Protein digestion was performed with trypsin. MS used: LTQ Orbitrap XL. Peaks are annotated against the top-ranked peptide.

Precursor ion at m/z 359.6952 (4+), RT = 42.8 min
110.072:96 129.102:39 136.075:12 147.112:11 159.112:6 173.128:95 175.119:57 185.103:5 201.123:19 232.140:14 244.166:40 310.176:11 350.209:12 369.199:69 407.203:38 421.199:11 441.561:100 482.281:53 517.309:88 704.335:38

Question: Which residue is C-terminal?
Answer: Residue: arginine (R).

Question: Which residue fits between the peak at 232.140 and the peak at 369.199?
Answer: Observed 137.059, residue mass 137.059, matched to histidine (H).

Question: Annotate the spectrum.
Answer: 175.119 [y1 +R], 232.140 [y2 +G], 369.199 [y3 +H], 185.103 [y3(2+)], 482.281 [y4 +L], 310.176 [y5(2+) +H], 441.561 [y11(3+)], 201.123 [b2 +LS], 173.128 [a2], 110.072 [H immonium], 136.075 [Y immonium]

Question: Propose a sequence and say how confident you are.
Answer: LSERPAYHLHGR
ID confidence: firm

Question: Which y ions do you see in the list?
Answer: y1, y2, y3, y4, y5 and y11.

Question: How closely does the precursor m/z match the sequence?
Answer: Against the calculated m/z of 359.6943, the error is +2.5 ppm.